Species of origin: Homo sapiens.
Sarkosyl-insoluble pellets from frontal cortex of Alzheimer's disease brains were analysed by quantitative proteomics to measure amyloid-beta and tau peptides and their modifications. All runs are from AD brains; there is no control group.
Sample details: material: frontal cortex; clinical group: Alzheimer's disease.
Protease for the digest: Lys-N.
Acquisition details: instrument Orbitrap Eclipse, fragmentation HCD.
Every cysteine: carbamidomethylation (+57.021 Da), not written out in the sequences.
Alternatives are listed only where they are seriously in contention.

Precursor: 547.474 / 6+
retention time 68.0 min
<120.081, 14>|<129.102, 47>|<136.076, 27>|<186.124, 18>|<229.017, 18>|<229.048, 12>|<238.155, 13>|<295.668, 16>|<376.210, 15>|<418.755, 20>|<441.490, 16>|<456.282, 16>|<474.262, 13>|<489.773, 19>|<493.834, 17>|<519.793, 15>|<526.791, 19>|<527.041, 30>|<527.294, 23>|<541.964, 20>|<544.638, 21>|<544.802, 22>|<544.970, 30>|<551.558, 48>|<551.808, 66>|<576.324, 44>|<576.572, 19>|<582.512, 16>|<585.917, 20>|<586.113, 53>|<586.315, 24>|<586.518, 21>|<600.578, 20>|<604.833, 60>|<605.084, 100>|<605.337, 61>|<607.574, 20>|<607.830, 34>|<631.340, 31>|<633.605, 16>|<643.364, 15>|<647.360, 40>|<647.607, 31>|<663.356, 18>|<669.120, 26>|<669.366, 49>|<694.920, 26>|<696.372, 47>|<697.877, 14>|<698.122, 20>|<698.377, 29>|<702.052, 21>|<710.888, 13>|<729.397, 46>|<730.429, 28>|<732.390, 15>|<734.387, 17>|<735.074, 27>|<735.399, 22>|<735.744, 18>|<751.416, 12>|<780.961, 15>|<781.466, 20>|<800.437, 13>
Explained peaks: 631.34 y5+, 544.97 precursor-NH3^6 13C2, 136.08 Imm-Y, 735.07 y19+++, 694.92 b13++, 544.80 precursor-NH3^6 13C, 544.64 precursor-NH3^6, 702.05 y18+++, 489.77 b9++, 734.39 b7-NH3+, 295.67 b5-NH3++, 376.21 b7++, 474.26 y12+++, 238.16 b4-NH3++, 710.89 y12++, 751.42 b7+
Rank 1: KLLHDSGLNVVVLEARDRVGGRTYTLRNQ
P(correct): 90%
Competing matches: -
Modified residues: none
Formula: C141H239N47O43
Monoisotopic mass: 3278.7960 Da
Matched intensity: 19%
Bonds covered: 7 of 28
Protein: Amine oxidase [flavin-containing] B (MAOB, P27338)
Location: 21-49
Order taken from the database: K1-G7, L8-N9, V12-L13, E14-D17, R18-Y24, T25-Q29